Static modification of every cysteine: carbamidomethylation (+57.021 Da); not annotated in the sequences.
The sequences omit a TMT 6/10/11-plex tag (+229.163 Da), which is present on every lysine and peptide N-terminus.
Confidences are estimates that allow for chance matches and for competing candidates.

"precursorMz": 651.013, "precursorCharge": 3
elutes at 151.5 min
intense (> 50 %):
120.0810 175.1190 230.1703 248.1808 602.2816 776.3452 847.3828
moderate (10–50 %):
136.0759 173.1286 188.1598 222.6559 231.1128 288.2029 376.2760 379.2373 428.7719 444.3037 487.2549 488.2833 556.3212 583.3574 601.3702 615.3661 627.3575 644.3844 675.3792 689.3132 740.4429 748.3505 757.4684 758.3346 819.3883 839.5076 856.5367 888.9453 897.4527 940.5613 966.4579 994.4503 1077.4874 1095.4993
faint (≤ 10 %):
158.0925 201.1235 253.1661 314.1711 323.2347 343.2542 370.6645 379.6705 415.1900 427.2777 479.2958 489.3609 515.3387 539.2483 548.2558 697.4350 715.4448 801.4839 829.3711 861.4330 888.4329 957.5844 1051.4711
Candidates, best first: {"PCDSSAFTVLAELRR": 0.99}
PTMs: only the fixed ones | Calculated monoisotopic mass: 1950.0196 Da | Bond coverage: 11 of 14 | Neutral mass: 1950.017 Da | Order taken from the database: P1-C2, A11-E12, L13-R14
Fragment matches: F immonium = 120.08, y1-NH3 = 158.09, internal TV-CO = 173.13, y1 = 175.12, internal TV = 201.12, y3 2+ = 222.66, tag ion = 230.17, internal LAE = 314.17, y6 2+ = 379.24, y3-NH3 = 427.28, y7 2+ = 428.77, y3 = 444.30, y8 2+ = 479.30, b2 = 487.25, y4-NH3 = 556.32, b3 = 602.28, y5-NH3 = 627.36, y5 = 644.38, y12 2+ = 675.38, b4 = 689.31, y6-NH3 = 740.44, a5 = 748.35, y6 = 757.47, b5-H2O = 758.33, b5 = 776.35, a6 = 819.39, b6-H2O = 829.37, y7-NH3 = 839.51, b6 = 847.38, y7 = 856.54, y8-NH3 = 940.56, y8 = 957.58, a7 = 966.46, b7 = 994.45, b8-H2O = 1077.49, b8 = 1095.50

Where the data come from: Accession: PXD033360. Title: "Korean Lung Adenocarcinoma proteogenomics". The sample was obtained from Homo sapiens. Sample conditions: material: lung tissue; clinical group: never-smoker lung adenocarcinoma without EGFR or ALK alteration; extract: tryptic peptides, high-pH reversed-phase fraction, global proteome; fraction: 5. Protein digestion was performed with trypsin. These are HCD spectra acquired on Q Exactive.